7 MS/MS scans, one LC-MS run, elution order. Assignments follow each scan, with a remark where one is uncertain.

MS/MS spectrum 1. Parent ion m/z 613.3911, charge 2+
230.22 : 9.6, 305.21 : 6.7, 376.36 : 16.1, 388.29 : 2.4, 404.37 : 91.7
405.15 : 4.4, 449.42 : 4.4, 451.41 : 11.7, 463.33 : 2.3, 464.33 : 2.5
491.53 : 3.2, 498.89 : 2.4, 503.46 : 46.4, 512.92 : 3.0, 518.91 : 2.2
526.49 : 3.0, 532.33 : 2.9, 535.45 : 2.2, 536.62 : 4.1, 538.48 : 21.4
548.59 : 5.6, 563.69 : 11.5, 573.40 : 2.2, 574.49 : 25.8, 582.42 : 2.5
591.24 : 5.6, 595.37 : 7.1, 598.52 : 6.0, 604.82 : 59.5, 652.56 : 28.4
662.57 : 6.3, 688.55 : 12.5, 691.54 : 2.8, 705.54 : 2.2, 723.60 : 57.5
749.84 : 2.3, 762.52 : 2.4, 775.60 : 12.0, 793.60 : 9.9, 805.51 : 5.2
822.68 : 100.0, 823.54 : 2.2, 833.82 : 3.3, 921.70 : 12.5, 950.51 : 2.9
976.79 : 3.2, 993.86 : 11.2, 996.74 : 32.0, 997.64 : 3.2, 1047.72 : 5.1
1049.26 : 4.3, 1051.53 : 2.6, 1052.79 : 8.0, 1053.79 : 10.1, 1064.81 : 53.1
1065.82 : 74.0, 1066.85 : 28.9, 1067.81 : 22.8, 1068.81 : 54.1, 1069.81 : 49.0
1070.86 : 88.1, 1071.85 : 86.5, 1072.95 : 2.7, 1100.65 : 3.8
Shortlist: no peptide assigned
Measured neutral mass: 1224.768 Da

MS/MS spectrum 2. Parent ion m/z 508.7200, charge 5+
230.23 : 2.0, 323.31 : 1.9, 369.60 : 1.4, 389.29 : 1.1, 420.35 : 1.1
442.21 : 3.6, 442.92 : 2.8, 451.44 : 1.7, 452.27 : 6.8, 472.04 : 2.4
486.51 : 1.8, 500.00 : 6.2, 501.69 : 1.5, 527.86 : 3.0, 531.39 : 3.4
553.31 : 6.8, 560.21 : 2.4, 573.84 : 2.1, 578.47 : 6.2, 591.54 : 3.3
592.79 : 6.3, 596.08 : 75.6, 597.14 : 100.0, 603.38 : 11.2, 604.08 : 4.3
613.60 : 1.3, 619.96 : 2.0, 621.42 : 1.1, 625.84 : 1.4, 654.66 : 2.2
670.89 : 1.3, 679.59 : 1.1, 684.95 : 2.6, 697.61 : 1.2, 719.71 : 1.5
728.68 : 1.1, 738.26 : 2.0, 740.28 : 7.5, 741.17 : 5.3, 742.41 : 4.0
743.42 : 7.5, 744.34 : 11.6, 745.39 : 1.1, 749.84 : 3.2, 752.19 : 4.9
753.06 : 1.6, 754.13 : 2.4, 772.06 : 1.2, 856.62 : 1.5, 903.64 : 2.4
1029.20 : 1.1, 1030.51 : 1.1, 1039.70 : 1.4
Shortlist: not identified
Measured neutral mass: 2538.564 Da

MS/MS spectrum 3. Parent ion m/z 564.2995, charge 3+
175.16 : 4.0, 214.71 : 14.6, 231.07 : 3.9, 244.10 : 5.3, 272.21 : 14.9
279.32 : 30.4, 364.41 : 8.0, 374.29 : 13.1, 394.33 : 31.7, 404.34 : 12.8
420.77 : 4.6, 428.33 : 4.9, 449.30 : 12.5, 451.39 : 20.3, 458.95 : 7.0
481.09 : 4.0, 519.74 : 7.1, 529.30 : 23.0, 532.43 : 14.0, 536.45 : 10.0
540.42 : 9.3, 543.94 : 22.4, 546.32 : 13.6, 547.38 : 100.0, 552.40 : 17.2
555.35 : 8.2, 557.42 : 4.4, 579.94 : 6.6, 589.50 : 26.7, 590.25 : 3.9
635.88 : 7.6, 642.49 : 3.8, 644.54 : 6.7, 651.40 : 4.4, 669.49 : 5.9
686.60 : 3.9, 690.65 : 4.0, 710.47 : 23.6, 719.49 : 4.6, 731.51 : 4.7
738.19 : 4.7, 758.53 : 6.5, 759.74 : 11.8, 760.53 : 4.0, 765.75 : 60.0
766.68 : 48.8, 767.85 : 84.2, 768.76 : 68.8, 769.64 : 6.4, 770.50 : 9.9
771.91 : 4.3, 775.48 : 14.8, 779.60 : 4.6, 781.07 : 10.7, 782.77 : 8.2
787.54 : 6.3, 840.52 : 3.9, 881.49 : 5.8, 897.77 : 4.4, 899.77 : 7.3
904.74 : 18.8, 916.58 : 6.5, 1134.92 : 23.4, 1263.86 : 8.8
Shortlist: none found
Measured neutral mass: 1689.877 Da

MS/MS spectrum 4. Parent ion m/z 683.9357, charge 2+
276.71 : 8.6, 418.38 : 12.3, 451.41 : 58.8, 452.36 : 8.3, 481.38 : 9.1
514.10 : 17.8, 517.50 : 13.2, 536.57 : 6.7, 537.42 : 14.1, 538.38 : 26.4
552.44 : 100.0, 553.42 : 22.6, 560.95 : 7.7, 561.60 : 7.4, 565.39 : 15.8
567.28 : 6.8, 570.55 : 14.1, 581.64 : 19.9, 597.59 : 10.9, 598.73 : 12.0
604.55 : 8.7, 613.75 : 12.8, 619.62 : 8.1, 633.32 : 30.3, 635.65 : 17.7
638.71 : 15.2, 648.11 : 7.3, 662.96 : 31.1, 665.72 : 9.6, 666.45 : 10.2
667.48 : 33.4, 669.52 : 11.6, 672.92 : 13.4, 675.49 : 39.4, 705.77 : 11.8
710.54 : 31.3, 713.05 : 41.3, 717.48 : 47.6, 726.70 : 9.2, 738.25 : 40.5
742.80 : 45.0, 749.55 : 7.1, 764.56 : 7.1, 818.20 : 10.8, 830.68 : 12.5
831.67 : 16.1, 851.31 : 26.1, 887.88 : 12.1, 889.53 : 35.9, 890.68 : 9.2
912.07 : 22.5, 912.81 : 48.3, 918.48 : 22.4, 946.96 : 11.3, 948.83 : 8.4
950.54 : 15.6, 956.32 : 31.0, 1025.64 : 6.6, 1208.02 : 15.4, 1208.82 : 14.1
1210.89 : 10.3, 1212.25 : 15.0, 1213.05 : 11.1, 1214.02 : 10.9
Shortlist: unassigned
Measured neutral mass: 1365.857 Da

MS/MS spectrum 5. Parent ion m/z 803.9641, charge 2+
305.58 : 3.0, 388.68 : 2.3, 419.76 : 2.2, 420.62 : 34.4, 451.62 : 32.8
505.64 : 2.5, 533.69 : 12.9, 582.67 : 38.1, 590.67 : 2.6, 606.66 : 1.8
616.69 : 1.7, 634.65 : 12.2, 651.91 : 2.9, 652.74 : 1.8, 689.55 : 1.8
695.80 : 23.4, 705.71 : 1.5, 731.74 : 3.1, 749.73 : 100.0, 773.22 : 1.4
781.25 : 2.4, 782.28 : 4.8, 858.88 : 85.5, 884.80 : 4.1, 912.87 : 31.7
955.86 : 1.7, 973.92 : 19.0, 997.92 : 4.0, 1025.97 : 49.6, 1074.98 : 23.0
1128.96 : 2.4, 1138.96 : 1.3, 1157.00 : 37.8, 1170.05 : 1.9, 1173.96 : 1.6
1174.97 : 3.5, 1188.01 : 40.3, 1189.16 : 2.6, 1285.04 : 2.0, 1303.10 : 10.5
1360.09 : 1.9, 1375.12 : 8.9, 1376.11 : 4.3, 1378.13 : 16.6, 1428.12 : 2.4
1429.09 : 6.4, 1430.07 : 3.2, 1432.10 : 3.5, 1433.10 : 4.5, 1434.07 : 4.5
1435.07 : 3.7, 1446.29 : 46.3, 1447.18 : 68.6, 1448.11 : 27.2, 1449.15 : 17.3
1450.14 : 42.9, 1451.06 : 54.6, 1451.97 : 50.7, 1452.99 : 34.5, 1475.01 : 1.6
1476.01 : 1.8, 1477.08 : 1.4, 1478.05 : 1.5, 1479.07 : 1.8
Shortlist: not identified
Measured neutral mass: 1605.914 Da

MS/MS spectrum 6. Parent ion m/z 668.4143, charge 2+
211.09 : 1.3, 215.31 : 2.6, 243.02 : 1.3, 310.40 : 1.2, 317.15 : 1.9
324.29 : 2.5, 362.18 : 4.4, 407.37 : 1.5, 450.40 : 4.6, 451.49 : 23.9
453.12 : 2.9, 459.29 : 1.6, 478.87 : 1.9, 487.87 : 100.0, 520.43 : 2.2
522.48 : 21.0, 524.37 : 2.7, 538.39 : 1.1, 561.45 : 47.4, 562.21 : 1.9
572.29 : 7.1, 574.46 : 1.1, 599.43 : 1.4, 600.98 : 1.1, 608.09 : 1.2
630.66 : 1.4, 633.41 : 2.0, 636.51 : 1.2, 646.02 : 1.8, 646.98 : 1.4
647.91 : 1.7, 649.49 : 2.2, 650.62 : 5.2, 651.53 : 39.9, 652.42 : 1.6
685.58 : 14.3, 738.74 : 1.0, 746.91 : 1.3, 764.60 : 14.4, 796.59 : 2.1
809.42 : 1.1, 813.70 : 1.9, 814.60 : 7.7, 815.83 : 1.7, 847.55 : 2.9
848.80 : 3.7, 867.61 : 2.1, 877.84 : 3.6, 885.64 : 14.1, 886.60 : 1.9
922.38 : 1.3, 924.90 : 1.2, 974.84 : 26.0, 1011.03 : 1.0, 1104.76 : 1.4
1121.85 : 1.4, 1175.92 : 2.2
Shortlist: unassigned
Measured neutral mass: 1334.814 Da

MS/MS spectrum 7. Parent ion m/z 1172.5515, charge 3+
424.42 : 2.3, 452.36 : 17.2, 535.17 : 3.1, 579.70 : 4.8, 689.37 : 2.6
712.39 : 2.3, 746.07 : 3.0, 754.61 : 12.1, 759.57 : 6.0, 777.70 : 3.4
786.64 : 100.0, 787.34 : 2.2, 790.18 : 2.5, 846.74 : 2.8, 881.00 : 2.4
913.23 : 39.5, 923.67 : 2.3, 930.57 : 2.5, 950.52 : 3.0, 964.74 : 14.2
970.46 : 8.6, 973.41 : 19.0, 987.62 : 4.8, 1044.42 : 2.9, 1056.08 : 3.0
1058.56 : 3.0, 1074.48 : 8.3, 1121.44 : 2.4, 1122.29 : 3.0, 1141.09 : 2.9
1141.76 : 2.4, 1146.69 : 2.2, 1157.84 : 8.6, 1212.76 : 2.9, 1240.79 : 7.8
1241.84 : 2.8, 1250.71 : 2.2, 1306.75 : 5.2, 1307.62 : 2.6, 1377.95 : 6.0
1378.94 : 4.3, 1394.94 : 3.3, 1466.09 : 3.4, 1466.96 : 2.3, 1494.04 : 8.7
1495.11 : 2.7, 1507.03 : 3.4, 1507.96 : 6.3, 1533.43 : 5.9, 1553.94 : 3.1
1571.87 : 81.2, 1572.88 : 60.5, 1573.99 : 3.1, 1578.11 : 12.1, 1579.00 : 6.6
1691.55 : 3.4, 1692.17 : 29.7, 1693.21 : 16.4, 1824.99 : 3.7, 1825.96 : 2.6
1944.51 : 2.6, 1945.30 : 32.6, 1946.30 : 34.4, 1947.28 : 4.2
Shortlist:
1. [+304.2071]-FPPLGGGGGIGYEANPGVPPATMSGSMM[+15.9949]GSDMR (toss-up, 40%)
2. [+304.2071]-FPPLGGGGGIGYEANPGVPPATMSGSMMGSDM[+15.9949]R (long shot, 35%)
3. [+304.2071]-FPPLGGGGGIGYEANPGVPPATMSGSM[+15.9949]MGSDMR (long shot, 10%)
4. another sequence or form (long shot, 15%)
Positional isomers that this scan does not fully resolve.
Measured neutral mass: 3514.633 Da
Matched peaks, taking the likeliest candidate: 424.42: a1+, 452.36: b1+, 712.39: y6+, 759.57: b4+, 786.64: y15++, 913.23: y18++, 923.67: b17++, 930.57: y8+, 973.41: b18++, 987.62: y9+, 1074.48: y10+, 1157.84: b10+, 1306.75: y12+, 1307.62: y12+ M+1, 1377.95: b12+, 1378.94: b12+ M+1, 1507.03: b13+, 1553.94: y15-H2O+, 1571.87: y15+, 1572.88: y15+ M+1, 1578.11: b14+, 1579.00: b14+ M+1, 1692.17: b15+, 1693.21: b15+ M+1, 1824.99: y18+, 1825.96: y18+ M+1, 1945.30: b18+, 1946.30: b18+ M+1

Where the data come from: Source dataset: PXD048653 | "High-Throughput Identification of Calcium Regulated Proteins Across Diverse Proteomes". Sample species: Homo sapiens. Proteome integral solubility alteration (PISA) thermal stability assays were used to find proteins whose thermostability changes with calcium, across human cell lysate, yeast lysate and mouse mitochondria. In these runs, HEK293T lysates treated with EGTA, calcium, magnesium or calcium plus magnesium were heated over a 42-62 °C gradient, and the soluble fractions were TMTpro-multiplexed and fractionated. Conditions of this sample: strain: HEK293T; material: cell lysate, soluble fraction after heating; treatment: thermal gradient 42-62 °C (PISA). Proteins were cut into peptides with trypsin. Acquisition: CID on Orbitrap Eclipse. Fragment m/z values are accurate only to about 0.5.